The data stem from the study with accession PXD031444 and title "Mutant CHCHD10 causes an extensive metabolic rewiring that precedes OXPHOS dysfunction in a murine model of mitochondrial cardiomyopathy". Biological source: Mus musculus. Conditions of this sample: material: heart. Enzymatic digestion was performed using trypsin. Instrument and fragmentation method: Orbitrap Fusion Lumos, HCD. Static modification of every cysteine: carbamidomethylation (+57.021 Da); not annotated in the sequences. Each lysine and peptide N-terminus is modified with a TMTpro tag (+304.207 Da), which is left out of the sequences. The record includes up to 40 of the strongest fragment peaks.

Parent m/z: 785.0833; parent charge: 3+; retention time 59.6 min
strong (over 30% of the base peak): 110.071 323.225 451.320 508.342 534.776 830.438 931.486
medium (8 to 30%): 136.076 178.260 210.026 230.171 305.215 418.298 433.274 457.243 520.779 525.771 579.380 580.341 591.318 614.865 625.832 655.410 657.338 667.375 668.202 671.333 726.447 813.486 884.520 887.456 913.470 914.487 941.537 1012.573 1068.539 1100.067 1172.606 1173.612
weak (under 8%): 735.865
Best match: QFSYTHICAGASAFGK
Probability: 99%
Mods: only the fixed ones | Chemical formula: C94[13C]14H163N23[15N]4O29S | Monoisotopic mass: 2352.2182 Da | Precursor error: +4.2 ppm | Explained intensity: 73% | Cleavages seen: 15 of 15 | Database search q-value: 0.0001 | Source protein: Electron transfer flavoprotein subunit alpha, mitochondrial (Etfa, Q99LC5) | Position in protein: 102-117 | Observed mass: 2352.228 Da
Assignments: {"451.320": "y1", "508.342": "y2", "655.410": "y3", "726.447": "y4", "813.486": "y5", "884.520": "y6", "941.537": "y7", "1012.573": "y8", "1172.606": "y9", "887.456": "y14(2+)", "433.274": "b1", "580.341": "b2", "667.375": "b3", "830.438": "b4", "931.486": "b5", "1068.539": "b6", "534.776": "b6(2+)", "591.318": "b7(2+)", "671.333": "b8(2+)", "913.470": "b5-18", "525.771": "b6-18(2+)", "110.071": "immonium H", "136.076": "immonium Y", "305.215": "intact tag", "1173.612": "y9 iso1"}